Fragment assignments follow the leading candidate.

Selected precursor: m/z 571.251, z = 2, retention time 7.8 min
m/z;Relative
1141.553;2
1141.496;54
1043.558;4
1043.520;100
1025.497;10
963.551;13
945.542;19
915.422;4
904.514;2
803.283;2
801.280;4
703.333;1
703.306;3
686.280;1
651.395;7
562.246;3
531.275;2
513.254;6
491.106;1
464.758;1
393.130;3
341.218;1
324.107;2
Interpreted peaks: y3 (341.218); y6 (651.395); b2 (324.107); b3 (491.106); b6 (801.280); b3-H3PO4 (393.130); b6-H3PO4 (703.306); precursor-H2O^2 (562.246); precursor (1141.496)
Candidates:
#1 S(ph)RS(ph)PGRPPK (prob. 90%)
Chemical formula: C41H74N16O18P2 | Calculated mass: 1140.4842 Da | Bonds covered: 3 of 8

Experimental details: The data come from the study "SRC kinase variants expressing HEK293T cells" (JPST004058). The material is from Homo sapiens. Sample details: strain: HEK293T; material: cell lysate; extract: TiO2 phosphopeptide enrichment. Proteolysis was carried out with trypsin.